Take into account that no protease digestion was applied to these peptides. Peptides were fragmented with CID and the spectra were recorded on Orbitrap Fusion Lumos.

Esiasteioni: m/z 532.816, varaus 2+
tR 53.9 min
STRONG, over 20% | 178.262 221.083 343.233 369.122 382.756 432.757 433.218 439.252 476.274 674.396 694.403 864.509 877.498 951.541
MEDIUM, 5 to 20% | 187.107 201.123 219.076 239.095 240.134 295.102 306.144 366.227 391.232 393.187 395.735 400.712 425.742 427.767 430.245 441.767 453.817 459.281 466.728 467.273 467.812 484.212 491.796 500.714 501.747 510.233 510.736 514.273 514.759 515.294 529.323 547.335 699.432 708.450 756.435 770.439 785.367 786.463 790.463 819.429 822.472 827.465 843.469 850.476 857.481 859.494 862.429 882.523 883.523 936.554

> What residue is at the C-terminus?
Residue: phenylalanine (F).

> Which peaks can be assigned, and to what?
m/z 391.232: y3
m/z 547.335: y4
m/z 694.403: y5
m/z 864.509: y7
m/z 432.757: y7^2+
m/z 951.541: y8
m/z 476.274: y8^2+
m/z 201.123: b2
m/z 674.396: b6
m/z 529.323: y4-H2O
m/z 790.463: y6-NH3
m/z 395.735: y6-NH3^2+
m/z 467.273: y8-H2O^2+
m/z 240.134: b3-H2O
m/z 882.523: b8-NH3
m/z 441.767: b8-NH3^2+

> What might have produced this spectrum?
ISGIFRPKF (secure)

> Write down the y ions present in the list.
y3, y4, y5, y7 and y8.

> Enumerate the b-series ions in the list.
b2 and b6.

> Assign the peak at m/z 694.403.
m/z 694.403: y5, the last 5 residues (FRPKF), charge 1+.